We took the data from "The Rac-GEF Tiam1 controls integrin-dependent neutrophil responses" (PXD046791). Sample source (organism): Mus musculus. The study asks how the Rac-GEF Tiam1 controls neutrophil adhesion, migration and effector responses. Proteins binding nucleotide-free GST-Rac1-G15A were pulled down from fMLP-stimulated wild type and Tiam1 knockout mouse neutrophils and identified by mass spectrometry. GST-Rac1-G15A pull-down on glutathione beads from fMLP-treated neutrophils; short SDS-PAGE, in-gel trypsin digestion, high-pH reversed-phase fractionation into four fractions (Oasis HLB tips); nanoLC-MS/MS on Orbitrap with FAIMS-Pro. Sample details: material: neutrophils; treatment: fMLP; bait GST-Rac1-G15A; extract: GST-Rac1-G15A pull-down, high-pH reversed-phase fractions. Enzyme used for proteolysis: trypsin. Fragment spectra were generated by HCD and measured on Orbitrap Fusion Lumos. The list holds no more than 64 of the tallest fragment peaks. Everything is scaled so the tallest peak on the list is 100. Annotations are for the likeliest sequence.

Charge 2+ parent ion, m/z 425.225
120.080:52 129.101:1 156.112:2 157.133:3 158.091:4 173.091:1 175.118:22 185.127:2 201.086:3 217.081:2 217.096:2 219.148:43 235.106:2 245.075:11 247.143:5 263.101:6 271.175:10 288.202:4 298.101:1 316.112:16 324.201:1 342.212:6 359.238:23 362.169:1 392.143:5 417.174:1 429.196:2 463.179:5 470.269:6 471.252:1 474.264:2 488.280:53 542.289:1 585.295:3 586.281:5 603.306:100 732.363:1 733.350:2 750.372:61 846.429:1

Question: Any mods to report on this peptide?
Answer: The answer is no.

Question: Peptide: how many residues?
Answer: Number of residues: 7.

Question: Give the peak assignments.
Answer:
y1 +R 175.118
y2 +I 288.202
y3 +A 359.238
y4 +E 488.280
y5 +D 603.306
y6 +F 750.372
b2 +VF 247.143
b3 +D 362.169
y1-17 158.091
y2-17 271.175
y3-17 342.212
y4-18 470.269
y4-17 471.252
y5-18 585.295
y5-17 586.281
y6-18 732.363
y6-17 733.350
a2 219.148
int. AI-28 157.133
int. EA-28 173.091
int. AI 185.127
int. EA 201.086
int. DE-28 217.081
int. FD-28 235.106
int. DE 245.075
int. FD 263.101
int. DEA-18 298.101
int. DEA 316.112
int. FDE 392.143
int. DEAI 429.196
int. FDEA 463.179
immonium F 120.080

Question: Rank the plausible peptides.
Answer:
- VFDEAIR	confident

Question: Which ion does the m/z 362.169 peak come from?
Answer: Ion: b3. m/z: 362.169. Corresponds to the first 3 residues (VFD), charge 1+.

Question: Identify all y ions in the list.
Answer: y1, y2, y3, y4, y5 and y6.

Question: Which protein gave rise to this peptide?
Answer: Ras-related C3 botulinum toxin substrate 1 (Rac1, P63001), residues 168 to 174 (shared; other genes: 3).